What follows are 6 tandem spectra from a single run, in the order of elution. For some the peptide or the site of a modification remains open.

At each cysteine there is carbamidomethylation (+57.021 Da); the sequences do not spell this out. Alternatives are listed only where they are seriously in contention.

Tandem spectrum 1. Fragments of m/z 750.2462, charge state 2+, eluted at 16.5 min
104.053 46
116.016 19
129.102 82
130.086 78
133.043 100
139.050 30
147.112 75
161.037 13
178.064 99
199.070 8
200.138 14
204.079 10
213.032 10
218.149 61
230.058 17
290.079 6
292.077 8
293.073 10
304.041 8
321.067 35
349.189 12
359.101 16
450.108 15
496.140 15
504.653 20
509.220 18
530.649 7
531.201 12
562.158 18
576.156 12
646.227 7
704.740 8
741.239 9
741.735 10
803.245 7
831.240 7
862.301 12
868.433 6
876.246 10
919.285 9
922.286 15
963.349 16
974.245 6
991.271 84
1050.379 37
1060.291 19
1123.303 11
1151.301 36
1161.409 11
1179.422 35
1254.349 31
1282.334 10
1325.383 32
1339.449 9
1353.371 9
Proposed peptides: {"CCESTSEDCMAK with a sodium ion in place of a proton (+21.982 Da) (unlocalised)": "90%"}
Taxon: Equus caballus
Peak assignments: 104.05 = imm. M; 129.10 = y1-H2O; 130.09 = y1-NH3; 133.04 = a1; 147.11 = y1; 200.14 = y2-H2O; 218.15 = y2; 290.08 = internal CE; 292.08 = internal CM; 293.07 = a2; 321.07 = b2; 349.19 = y3; 450.11 = b3; 509.22 = y4; 646.23 = y5; 741.24 = precursor-H2O²⁺; 741.74 = precursor-NH3²⁺; 862.30 = y7; 963.35 = y8; 991.27 = b8; 1050.38 = y9; 1123.30 = a9; 1151.30 = b9; 1161.41 = y10-H2O; 1179.42 = y10; 1254.35 = a10; 1282.33 = b10; 1325.38 = a11; 1339.45 = y11; 1353.37 = b11

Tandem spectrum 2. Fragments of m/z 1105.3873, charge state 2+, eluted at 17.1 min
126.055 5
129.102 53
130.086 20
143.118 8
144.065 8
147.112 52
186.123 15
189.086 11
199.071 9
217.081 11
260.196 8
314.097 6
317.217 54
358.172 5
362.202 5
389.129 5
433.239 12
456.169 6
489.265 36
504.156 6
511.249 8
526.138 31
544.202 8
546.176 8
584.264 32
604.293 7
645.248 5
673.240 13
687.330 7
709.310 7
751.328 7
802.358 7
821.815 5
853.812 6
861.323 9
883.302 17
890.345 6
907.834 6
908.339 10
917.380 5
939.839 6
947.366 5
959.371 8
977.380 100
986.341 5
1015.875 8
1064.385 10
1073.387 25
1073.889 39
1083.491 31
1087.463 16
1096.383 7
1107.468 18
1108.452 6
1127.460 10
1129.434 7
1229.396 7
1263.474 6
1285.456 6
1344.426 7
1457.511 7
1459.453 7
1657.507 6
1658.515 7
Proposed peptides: {"DTDGDGKGDACDDDM[Oxidation]DGDGIK + a sodium ion in place of a proton (+21.982 Da) (site open)": "90%"}
Taxon: Equus caballus
Peak assignments: 129.10 = y1-H2O; 130.09 = y1-NH3; 147.11 = y1; 189.09 = a2; 199.07 = b2-H2O; 217.08 = b2; 260.20 = y2; 314.10 = b3-H2O; 317.22 = y3; 358.17 = internal GKGD; 389.13 = b4; 489.27 = y5; 526.14 = b5; 604.29 = y6; 687.33 = y7-CH4SO; 751.33 = y7; 802.36 = y8-CH4SO; 883.30 = b9; 907.83 = y18-CH4SO²⁺; 908.34 = y18-CH4SO²⁺ 13C; 917.38 = y9-CH4SO; 939.84 = y18²⁺; 1073.39 = precursor-CH4SO²⁺; 1073.89 = precursor-CH4SO²⁺ 13C; 1096.38 = precursor-H2O²⁺; 1229.40 = b12; 1263.47 = y12-CH4SO; 1344.43 = b13; 1459.45 = b14; 1657.51 = b16-CH4SO; 1658.52 = b16-CH4SO 13C

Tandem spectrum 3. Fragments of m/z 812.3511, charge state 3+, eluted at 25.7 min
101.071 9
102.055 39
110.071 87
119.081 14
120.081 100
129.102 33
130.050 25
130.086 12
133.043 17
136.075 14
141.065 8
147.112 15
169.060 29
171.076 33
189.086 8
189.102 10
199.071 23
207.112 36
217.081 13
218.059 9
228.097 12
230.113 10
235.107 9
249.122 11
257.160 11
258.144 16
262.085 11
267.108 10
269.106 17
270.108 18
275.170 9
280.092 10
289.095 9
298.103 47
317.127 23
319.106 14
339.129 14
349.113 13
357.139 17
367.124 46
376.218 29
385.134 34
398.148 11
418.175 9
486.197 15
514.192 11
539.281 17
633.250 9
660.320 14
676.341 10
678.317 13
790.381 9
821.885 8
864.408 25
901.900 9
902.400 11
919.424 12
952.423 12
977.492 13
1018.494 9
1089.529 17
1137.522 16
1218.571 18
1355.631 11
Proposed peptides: unknown

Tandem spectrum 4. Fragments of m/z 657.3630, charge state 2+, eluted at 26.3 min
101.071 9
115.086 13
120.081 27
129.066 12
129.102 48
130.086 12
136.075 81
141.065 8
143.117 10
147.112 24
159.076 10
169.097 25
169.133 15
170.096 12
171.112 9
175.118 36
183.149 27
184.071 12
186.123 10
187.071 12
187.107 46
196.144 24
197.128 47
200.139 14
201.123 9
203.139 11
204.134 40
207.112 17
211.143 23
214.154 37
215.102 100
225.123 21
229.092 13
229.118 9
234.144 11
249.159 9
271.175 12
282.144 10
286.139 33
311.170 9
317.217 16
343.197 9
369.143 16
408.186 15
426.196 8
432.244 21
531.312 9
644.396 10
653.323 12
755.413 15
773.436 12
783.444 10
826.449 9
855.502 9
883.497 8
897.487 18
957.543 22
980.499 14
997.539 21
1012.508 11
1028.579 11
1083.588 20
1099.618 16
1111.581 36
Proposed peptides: {"VDAASLRGLNNLA": "99%"}
PTMs: none | Precursor error: +1.2 ppm | Backbone bonds with an ion: 6 of 12 | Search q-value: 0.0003 | Taxon: Equus caballus | Cleavage: one end was not made by the enzyme
Peak assignments: 187.11 = a2; 203.14 = y2; 215.10 = b2; 286.14 = b3; 343.20 = internal AASL; 426.20 = b5-H2O; 855.50 = a9; 883.50 = b9; 957.54 = y9; 997.54 = b10; 1028.58 = y10; 1083.59 = a11; 1099.62 = y11; 1111.58 = b11

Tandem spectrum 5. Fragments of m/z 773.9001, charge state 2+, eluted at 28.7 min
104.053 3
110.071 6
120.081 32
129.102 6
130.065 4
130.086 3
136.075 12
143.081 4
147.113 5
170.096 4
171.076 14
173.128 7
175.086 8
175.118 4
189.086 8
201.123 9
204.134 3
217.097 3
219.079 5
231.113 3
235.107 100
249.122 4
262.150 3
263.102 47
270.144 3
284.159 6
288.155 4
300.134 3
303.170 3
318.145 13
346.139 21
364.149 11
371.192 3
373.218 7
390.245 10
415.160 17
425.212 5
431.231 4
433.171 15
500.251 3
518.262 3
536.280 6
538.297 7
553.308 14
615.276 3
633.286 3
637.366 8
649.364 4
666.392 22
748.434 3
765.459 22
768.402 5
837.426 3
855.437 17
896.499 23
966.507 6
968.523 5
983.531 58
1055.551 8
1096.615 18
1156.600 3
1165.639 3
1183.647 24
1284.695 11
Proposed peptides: {"DFTSLSMVLYSRK": "99%"}
PTMs: none | Precursor error: -0.3 ppm | Backbone bonds with an ion: 10 of 12 | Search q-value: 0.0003 | Cleavage: one end was not made by the enzyme
Peak assignments: 104.05 = imm. M; 120.08 = imm. F; 129.10 = y1-H2O; 130.09 = y1-NH3; 136.08 = imm. Y; 147.11 = y1; 171.08 = internal TS-H2O; 173.13 = internal SL-CO; 189.09 = internal TS; 201.12 = internal SL; 219.08 = internal SM; 231.11 = internal MV; 235.11 = a2; 249.12 = internal FT; 263.10 = b2; 270.14 = internal SLS-H2O; 288.16 = internal SLS; 318.15 = internal SMV; 346.14 = b3-H2O; 364.15 = b3; 373.22 = y3-NH3; 390.25 = y3; 431.23 = internal LSMV; 433.17 = b4-H2O; 536.28 = y4-NH3; 553.31 = y4; 633.29 = b6-H2O; 649.36 = y5-NH3; 666.39 = y5; 748.43 = y6-NH3; 765.46 = y6; 896.50 = y7; 966.51 = y8-NH3; 983.53 = y8; 1096.62 = y9; 1165.64 = y10-H2O; 1183.65 = y10; 1284.70 = y11

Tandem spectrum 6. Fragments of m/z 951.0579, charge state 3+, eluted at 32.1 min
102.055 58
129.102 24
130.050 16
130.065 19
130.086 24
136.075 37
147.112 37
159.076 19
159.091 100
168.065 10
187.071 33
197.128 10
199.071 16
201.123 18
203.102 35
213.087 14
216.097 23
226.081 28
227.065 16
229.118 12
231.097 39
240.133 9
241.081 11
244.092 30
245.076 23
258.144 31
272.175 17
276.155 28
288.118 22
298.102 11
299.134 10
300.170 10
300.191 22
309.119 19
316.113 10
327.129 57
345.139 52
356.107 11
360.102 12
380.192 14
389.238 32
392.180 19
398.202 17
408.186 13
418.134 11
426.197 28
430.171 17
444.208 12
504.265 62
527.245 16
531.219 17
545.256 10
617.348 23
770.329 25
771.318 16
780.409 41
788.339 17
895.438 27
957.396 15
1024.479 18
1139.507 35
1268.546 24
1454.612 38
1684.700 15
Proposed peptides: {"ENTVTNEWIT[Phospho]EGEEDEDYLDLEK": "90%"}
PTMs: phosphorylation on T10 | Precursor error: -4.4 ppm | Backbone bonds with an ion: 15 of 22 | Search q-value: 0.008 | Taxon: Equus caballus
Peak assignments: 102.06 = a1; 129.10 = y1-H2O; 130.09 = y1-NH3; 136.08 = imm. Y; 147.11 = y1; 159.08 = internal EG-CO; 159.09 = imm. W; 187.07 = internal EG; 201.12 = internal TV; 216.10 = a2; 226.08 = b2-H2O; 227.07 = b2-NH3; 229.12 = internal LD; 244.09 = b2; 245.08 = internal ED; 258.14 = y2-H2O; 276.16 = y2; 298.10 = internal EGE-H2O; 300.17 = y5-H2O²⁺; 316.11 = internal EGE; 327.13 = b3-H2O; 345.14 = b3; 360.10 = internal DED; 389.24 = y3; 392.18 = internal DYL; 426.20 = b4-H2O; 430.17 = internal NEW; 444.21 = b4; 504.27 = y4; 527.25 = b5-H2O; 531.22 = internal TNEW; 545.26 = b5; 617.35 = y5; 770.33 = b7-H2O; 771.32 = b7-NH3; 780.41 = y6; 788.34 = b7; 895.44 = y7; 957.40 = b8-NH3; 1024.48 = y8; 1139.51 = y9; 1268.55 = y10

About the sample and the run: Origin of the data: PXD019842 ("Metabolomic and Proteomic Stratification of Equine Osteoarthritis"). The biological material was derived from Equus caballus. Synovial fluid from horses with varying osteoarthritis severity was analysed by label-free proteomics, both native and after ProteoMiner depletion. The study aims to find protein markers that stratify osteoarthritis severity. Experimental condition: material: synovial fluid; extract: ProteoMiner depleted. Protease used: trypsin. For these measurements the instrument was Q Exactive.